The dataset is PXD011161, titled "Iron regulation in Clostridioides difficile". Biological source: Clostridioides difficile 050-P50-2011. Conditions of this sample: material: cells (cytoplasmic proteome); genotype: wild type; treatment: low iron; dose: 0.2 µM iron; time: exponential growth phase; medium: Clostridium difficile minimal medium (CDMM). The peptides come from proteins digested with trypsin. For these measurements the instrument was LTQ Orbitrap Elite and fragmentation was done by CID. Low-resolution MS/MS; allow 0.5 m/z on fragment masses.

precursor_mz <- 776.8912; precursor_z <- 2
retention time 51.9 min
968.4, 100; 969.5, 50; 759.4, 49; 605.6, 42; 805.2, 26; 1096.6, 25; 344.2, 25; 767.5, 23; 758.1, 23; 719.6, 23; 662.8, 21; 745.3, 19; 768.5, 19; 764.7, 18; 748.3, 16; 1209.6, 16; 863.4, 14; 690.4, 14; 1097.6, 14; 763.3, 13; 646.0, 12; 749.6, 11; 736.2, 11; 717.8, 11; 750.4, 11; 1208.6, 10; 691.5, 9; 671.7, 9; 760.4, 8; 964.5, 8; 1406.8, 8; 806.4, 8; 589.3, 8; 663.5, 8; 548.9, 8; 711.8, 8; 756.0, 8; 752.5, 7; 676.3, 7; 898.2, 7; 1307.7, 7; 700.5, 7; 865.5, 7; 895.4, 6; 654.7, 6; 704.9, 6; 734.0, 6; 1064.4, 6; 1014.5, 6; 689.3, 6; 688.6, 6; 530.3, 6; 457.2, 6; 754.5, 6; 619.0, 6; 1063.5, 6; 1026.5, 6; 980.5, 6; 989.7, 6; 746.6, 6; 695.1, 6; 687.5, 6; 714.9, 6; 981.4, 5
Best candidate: DIDLKYDTEDVVK, 0.99
Error: +0.7 ppm
Share of listed intensity explained: 47%
Assigned peaks: 589.3 -> y5; 690.4 -> y6 +T; 968.4 -> y8 +YD; 1096.6 -> y9 +K; 548.9 -> y9++; 1209.6 -> y10 +L; 605.6 -> y10++; 662.8 -> y11++ +D; 719.6 -> y12++ +I; 344.2 -> b3 +DID; 457.2 -> b4 +L; 748.3 -> b6 +KY; 863.4 -> b7 +D; 964.5 -> b8 +T; 1208.6 -> b10 +ED; 1406.8 -> b12 +VV; 969.5 -> y8 iso1; 1097.6 -> y9 iso1